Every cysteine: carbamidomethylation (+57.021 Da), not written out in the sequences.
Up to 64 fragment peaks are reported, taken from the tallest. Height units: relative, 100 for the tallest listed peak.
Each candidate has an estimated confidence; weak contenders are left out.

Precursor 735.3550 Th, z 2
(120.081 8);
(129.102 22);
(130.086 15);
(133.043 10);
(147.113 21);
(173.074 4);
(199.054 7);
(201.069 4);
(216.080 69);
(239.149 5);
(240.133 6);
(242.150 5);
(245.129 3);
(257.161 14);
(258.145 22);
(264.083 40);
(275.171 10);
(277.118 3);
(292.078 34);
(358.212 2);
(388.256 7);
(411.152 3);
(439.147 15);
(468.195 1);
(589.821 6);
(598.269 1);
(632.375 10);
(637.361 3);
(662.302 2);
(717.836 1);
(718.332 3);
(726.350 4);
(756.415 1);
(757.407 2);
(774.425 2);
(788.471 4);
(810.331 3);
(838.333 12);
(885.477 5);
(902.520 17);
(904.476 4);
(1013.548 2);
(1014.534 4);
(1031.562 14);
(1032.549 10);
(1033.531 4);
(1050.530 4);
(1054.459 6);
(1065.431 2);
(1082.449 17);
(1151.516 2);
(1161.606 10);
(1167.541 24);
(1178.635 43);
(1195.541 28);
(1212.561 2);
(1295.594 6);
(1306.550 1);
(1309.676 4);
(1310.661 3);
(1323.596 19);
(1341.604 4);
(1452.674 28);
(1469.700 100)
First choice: CMFENRPFLQK
Assignment confidence: 0.99
PTMs: only the fixed ones | Error: -0.1 ppm | Intensity explained: 76% | Cleavages seen: 10 of 10 | Taxon: Nematostella vectensis | Measured neutral mass: 1468.695 Da | Order not fixed by the main ion series: none
Peak assignments:
Imm-F 120.081
y1-H2O 129.102
y1-NH3 130.086
a1 133.043
y1 147.113
internal LQ 242.150
internal PF 245.129
y2-H2O 257.161
y2-NH3 258.145
a2 264.083
y2 275.171
internal FE 277.118
b2 292.078
internal PFL 358.212
y3 388.256
a3 411.152
b3 439.147
b7(2+) 468.195
y9(2+) 589.821
b9(2+) 598.269
y5 632.375
b10(2+) 662.302
p-H2O(2+) 726.350
y6 788.471
b6 838.333
y7 902.520
y8-H2O 1013.548
y8-NH3 1014.534
y8 1031.562
a8 1054.459
b8-NH3 1065.431
b8 1082.449
y9-NH3 1161.606
a9 1167.541
y9 1178.635
b9 1195.541
a10 1295.594
y10 1309.676
b10 1323.596
p 1469.700

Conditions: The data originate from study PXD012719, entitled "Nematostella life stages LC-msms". The sample was prepared from Nematostella vectensis. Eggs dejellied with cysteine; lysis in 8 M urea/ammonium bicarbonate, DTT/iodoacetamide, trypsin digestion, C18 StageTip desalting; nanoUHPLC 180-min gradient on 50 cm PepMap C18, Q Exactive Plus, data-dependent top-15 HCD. Peptides were generated by digestion with trypsin. Charge deconvolution was applied to those fragments whose charge was readable.